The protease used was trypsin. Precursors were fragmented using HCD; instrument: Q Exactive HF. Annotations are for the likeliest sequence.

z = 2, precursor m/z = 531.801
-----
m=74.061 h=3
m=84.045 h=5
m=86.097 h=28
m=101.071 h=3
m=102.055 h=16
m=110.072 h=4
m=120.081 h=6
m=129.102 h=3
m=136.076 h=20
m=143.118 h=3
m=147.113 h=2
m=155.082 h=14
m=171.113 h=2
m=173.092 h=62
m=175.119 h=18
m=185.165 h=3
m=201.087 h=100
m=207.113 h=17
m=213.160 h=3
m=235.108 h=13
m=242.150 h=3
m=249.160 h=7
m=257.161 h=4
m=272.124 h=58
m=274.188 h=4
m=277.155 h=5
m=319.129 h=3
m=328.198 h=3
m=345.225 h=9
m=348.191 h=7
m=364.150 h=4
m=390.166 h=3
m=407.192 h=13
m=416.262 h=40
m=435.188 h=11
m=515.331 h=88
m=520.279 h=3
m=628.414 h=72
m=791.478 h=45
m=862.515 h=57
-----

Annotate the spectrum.
imm E-H2O = 84.045, imm L/I = 86.097, imm E = 102.055, imm Y = 136.076, int. VA-CO = 143.118, int. VA = 171.113, a2 = 173.092, y1 = 175.119, int. IV-CO = 185.165, b2 = 201.087, int. AY-CO = 207.113, int. IV = 213.160, int. AY = 235.108, int. VAA = 242.150, int. YI-CO = 249.160, y2-NH3 = 257.161, b3 = 272.124, y2 = 274.188, int. YI = 277.155, y3-NH3 = 328.198, y3 = 345.225, int. AYI = 348.191, int. EAY = 364.150, a4 = 407.192, y4 = 416.262, b4 = 435.188, y5 = 515.331, y6 = 628.414, y7 = 791.478, y8 = 862.515

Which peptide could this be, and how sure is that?
1. AEAYIVAAVR: high